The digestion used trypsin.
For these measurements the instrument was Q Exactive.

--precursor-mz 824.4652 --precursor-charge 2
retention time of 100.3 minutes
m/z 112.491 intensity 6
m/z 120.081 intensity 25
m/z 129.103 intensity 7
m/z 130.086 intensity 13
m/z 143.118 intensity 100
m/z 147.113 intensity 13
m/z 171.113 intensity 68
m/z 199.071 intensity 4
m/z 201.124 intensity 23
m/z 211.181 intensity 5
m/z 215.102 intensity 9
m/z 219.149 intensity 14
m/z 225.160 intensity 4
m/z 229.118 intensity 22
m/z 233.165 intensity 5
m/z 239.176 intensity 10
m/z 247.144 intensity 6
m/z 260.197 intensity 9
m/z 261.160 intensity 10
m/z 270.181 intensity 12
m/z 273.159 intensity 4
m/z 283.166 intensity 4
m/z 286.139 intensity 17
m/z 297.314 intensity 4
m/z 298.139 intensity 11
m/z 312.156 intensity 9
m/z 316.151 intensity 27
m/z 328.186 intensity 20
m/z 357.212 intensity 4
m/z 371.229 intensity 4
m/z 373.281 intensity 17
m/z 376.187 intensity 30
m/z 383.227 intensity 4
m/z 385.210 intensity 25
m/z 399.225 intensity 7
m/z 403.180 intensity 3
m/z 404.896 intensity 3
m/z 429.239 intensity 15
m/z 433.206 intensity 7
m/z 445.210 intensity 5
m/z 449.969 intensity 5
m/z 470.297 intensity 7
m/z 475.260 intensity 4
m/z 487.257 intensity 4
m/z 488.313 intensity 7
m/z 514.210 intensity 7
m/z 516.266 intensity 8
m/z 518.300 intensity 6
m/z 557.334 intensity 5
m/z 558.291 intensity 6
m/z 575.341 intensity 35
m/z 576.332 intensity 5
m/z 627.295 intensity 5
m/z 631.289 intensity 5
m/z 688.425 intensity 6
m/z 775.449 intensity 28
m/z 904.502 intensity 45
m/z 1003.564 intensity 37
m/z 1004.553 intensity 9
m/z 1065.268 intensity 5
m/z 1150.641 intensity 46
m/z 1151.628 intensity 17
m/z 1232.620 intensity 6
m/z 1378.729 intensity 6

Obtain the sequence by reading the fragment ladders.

For precursor m/z 824.4652 and charge 2+: neutral mass 1646.916 Da.

For the y series, read from the C-terminus and start from water plus a proton (19.018):
y1 147.113: +128.095 = K
y2 260.197: +113.084 = L/I
y3 373.281: +113.084 = L/I
y4 488.313: +115.032 = D
y5 575.341: +87.028 = S
y6 688.425: +113.084 = L/I
y7 775.449: +87.024 = S
y8 904.502: +129.053 = E
y9 1003.564: +99.062 = V
y10 1150.641: +147.077 = F
Whole peptide (MH+) minus the last y ion: 497.28 = a gap that this step does not resolve

b series, read from the N-terminus, beginning at a proton (1.007):
b2 171.113: +170.106 = a gap consistent with A + V, or G + L/I
b3 270.181: +99.068 = V
b4 385.210: +115.029 = D

Joining the ladders at b 385.210 and y 1150.641: 113.08 = L/I

Result: <170.106>VDLFVESLSDLLK, incomplete where a mass is shown. Read L as L or I.

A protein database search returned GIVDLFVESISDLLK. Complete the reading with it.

170.106 = GI (calculated 170.106)
Calculated mass 1646.913 Da; observed 1646.916 Da.

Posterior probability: 99%
Peak assignments: 120.081 is immonium F, 129.103 is y(1)-18, 130.086 is y(1)-17, 143.118 is a(2), 147.113 is y(1), 171.113 is b(2), 201.124 is int SI, 215.102 is int VD, 219.149 is int FV-28, 229.118 is int DL, 233.165 is int LF-28, 247.144 is int FV, 260.197 is y(2), 261.160 is int LF, 270.181 is b(3), 298.139 is int VES-18, 316.151 is int VES, 328.186 is int IVD, 357.212 is a(4), 373.281 is y(3), 376.187 is int DLF, 385.210 is b(4), 403.180 is int SISD, 470.297 is y(4)-18, 488.313 is y(4), 557.334 is y(5)-18, 575.341 is y(5), 688.425 is y(6), 775.449 is y(7), 904.502 is y(8), 1003.564 is y(9), 1150.641 is y(10), 1378.729 is y(12)